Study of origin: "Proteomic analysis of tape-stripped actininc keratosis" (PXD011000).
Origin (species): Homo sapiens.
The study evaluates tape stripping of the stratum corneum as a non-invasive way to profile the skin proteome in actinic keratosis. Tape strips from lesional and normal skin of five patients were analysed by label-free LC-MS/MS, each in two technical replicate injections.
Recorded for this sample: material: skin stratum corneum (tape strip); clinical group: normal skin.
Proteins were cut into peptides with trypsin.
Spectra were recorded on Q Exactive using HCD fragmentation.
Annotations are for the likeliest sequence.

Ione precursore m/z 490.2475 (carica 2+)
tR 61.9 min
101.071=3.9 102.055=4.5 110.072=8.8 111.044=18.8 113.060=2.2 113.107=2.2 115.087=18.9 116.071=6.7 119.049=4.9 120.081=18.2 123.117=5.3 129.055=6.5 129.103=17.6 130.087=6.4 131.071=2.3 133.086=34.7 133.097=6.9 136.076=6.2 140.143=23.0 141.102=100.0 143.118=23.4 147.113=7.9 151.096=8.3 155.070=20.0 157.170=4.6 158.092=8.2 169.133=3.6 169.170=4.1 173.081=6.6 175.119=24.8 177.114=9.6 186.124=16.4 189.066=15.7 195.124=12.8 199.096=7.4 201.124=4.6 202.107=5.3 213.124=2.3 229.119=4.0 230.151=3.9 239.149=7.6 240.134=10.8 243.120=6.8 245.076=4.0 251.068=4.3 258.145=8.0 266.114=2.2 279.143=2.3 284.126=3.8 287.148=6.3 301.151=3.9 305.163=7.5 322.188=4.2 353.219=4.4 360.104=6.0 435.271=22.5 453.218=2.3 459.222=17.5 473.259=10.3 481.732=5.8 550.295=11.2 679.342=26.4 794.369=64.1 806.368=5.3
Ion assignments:
175.119 → y1
322.188 → y2
435.271 → y3
550.295 → y4
679.342 → y5
794.369 → y6
186.124 → b1
301.151 → b2
158.092 → y1-NH3
305.163 → y2-NH3
284.126 → b2-NH3
481.732 → parent-NH3++
360.104 → DED internal
102.055 → imm. E
120.081 → imm. F
Proposed peptide: [Carbamidomethyl]-KDEDLFR (0.85); K[Carbamidomethyl]DEDLFR (0.05)
Positional isomers that this scan does not fully resolve.
Formula: C42H66N12O15; Mass error: +3.5 ppm; Explained intensity: 31%; Bonds covered: 6 of 6; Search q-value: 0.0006; Organism: Homo sapiens; Residues the ladder does not order: none